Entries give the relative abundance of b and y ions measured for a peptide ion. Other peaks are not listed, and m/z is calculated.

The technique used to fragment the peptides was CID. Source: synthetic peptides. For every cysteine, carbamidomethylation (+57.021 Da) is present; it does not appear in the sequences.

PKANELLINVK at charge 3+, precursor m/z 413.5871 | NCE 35
147.113 [1] y1
206.121 [1] b4 2+
226.155 [2] b2
237.158 [3] y4 2+
246.181 [1] y2
270.642 [3] b5 2+
293.700 [10] y5 2+
297.192 [2] b3
327.184 [38] b6 2+
350.242 [4] y6 2+
360.224 [15] y3
383.727 [13] b7 2+
440.269 [2] b8 2+
473.308 [76] y4
540.278 [7] b5
546.824 [1] b10 2+
571.351 [2] y10 2+
586.392 [100] y5
653.362 [18] b6
699.476 [6] y6
766.446 [4] b7

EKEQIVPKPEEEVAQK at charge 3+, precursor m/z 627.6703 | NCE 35
223.142 [2] y4 2+
258.145 [6] b2
275.171 [1] y2
346.208 [4] y3
352.185 [2] y6 2+
387.187 [4] b3
445.277 [9] y4
465.232 [44] y8 2+
515.246 [1] b4
529.280 [14] y9 2+
574.320 [6] y5
577.806 [79] y10 2+
589.824 [1] b10 2+
627.340 [2] y11 2+
654.346 [2] b11 2+
683.882 [23] y12 2+
703.362 [10] y6
718.867 [4] b12 2+
727.398 [10] b6
747.912 [35] y13 2+
768.401 [2] b13 2+
803.920 [17] b14 2+
812.433 [100] y14 2+
824.451 [1] b7
832.405 [6] y7
867.949 [13] b15 2+
929.457 [70] y8
952.546 [5] b8
1057.552 [3] y9
1154.605 [13] y10

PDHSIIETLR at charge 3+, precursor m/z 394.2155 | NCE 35
175.119 [16] y1
195.129 [3] y3 2+
219.093 [2] b4 2+
259.650 [3] y4 2+
275.635 [24] b5 2+
288.203 [8] y2
316.192 [37] y5 2+
332.177 [33] b6 2+
350.146 [6] b3
372.734 [4] y6 2+
389.251 [16] y3
416.250 [2] y7 2+
437.178 [14] b4
447.222 [4] b8 2+
518.293 [100] y4
542.293 [4] y9 2+
550.262 [51] b5
631.377 [49] y5
663.346 [8] b6